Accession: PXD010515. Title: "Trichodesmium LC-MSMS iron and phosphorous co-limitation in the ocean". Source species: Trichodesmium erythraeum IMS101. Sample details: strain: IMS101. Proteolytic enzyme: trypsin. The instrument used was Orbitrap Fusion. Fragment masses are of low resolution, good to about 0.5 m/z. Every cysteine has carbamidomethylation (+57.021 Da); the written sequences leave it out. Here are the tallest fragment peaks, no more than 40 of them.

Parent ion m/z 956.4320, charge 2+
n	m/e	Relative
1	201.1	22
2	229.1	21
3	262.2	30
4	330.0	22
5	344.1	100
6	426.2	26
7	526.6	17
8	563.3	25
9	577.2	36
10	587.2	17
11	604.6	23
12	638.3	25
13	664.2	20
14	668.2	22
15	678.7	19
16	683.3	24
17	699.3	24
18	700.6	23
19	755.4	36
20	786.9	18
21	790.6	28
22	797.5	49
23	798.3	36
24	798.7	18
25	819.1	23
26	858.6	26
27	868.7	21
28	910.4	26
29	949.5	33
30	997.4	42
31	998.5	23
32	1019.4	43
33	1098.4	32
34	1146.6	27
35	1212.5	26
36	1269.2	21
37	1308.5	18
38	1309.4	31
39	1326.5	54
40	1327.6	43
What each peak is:
- 201.1: a(2)
- 229.1: b(2)
- 262.2: y(2)
- 344.1: b(3)
- 683.3: y(5)
- 797.5: y(6)
- 910.4: y(7)
- 997.4: y(8)
- 998.5: y(8) 13C
- 1098.4: y(9)
- 1212.5: y(10)
- 1308.5: y(11)-H2O
- 1326.5: y(11)
- 1327.6: y(11) 13C
Proposed peptide: VEDLENNTSLNYEESR
Confidence in the match: 99%
PTMs: none; Intensity explained: 43%; Bonds covered: 10 of 15; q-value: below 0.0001; Measured neutral mass: 1910.849 Da; Order not shown by the fragments: V1-E2, L4-E5, Y12-E14, S15-R16